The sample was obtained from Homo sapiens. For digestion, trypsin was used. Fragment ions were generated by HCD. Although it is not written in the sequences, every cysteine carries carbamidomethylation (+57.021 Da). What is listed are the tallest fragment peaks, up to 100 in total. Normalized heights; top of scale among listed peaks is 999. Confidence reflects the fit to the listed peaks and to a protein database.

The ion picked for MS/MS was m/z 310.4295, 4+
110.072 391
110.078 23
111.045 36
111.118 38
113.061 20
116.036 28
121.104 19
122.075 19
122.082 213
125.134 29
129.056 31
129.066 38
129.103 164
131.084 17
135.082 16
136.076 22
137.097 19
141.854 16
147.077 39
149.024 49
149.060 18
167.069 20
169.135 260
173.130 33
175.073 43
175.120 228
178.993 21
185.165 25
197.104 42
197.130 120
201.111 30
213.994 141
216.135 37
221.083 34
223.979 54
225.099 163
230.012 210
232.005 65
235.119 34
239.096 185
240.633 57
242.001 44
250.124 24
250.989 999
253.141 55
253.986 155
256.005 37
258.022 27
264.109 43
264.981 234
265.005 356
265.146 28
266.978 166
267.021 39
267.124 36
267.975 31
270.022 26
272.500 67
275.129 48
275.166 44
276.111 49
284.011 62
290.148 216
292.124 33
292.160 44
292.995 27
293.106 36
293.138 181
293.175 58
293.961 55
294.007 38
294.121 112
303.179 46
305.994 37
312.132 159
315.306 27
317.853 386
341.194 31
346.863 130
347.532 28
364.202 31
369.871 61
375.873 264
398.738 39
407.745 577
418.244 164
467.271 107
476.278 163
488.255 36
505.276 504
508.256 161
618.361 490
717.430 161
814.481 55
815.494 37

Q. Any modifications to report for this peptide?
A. No modifications to list.

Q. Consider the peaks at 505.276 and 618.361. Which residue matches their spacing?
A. The step is 113.085; leucine or isoleucine (L/I) has residue mass 113.084 and matches it.

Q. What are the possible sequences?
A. LSSHPVLSKDR
Assignment confidence: 99%
Close rivals: none in contention

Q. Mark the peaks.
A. 110.07 (imm. H) | 173.13 (a2) | 175.12 (y1) | 201.11 (y3-NH3++) | 253.14 (y4++) | 290.15 (y2) | 294.12 (internal SSH-H2O) | 312.13 (internal SSH) | 317.85 (y8+++) | 346.86 (y9+++) | 375.87 (y10+++) | 398.74 (y7-H2O++) | 407.75 (y7++) | 418.24 (y3) | 467.27 (y8-H2O++) | 476.28 (y8++) | 505.28 (y4) | 618.36 (y5) | 717.43 (y6) | 814.48 (y7)